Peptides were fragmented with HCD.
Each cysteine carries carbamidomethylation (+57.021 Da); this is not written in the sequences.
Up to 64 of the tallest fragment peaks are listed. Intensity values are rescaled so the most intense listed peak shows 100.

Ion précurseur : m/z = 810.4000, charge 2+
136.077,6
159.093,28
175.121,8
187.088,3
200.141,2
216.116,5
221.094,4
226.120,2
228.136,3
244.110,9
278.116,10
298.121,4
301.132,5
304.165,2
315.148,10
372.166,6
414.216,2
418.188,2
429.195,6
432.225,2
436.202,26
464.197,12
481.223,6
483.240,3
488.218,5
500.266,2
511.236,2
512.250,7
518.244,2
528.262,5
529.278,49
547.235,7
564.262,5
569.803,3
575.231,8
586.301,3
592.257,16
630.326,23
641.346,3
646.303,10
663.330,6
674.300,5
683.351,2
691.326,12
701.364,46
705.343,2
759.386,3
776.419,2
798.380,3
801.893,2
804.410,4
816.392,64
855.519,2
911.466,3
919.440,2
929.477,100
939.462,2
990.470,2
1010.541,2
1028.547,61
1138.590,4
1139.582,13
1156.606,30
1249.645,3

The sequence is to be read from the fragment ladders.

Precursor neutral mass is 1618.785 Da (m/z 810.4000, charge state 2+).

For the y series, read from the C-terminus and start from water plus a proton (19.018):
y1 175.121: +156.103 = R
y2 304.165: +129.044 = E
y3 432.225: +128.060 = Q
y4 529.278: +97.053 = P
y5 630.326: +101.048 = T
y6 701.364: +71.038 = A
y7 816.392: +115.028 = D
y8 929.477: +113.085 = L/I
y9 1028.547: +99.070 = V
y10 1156.606: +128.059 = Q
Delta mass, final y ion to intact peptide (MH+): 463.19 = an unresolved gap

b series, N-terminal end first, starting from the mass of a proton (1.007):
b2 221.094: +220.087 = a gap that may be G + Y (this step gives no order)
b3 278.116: +57.022 = G
b4 464.197: +186.081 = W
b5 592.257: +128.060 = Q
b6 691.326: +99.069 = V
b7 804.410: +113.084 = L/I
b8 919.440: +115.030 = D
b9 990.470: +71.030 = A

Combined: [220.087 Da]GWQVLDATPQER. These steps give only the mass of each gap. I and L are not distinguished.

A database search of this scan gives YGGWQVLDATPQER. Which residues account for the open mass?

220.087 = YG (calculated 220.085)
Its calculated mass is 1618.774 Da, and the precursor gives 1618.785.

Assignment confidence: 0.99
Fragment assignments:
imm Y: 136.077
imm W: 159.093
y1: 175.121
QV-28 internal: 200.141
GW-28 internal: 216.116
b2: 221.094
PQ internal: 226.120
QV internal: 228.136
GW internal: 244.110
b3: 278.116
GGW internal: 301.132
y2: 304.165
WQ internal: 315.148
y3-18: 414.216
GGWQ internal: 429.195
y3: 432.225
a4: 436.202
b4: 464.197
y4-17: 512.250
y4: 529.278
a5: 564.262
y10-18^2: 569.803
b5-17: 575.231
b5: 592.257
y5: 630.326
y11-17^2: 663.330
b6-17: 674.300
y6-18: 683.351
b6: 691.326
y6: 701.364
a7: 776.419
y7-18: 798.380
precursor-17^2: 801.893
b7: 804.410
y7: 816.392
y8-18: 911.466
b8: 919.440
y8: 929.477
b9: 990.470
y9-18: 1010.541
y9: 1028.547
y10-18: 1138.590
y10-17: 1139.582
y10: 1156.606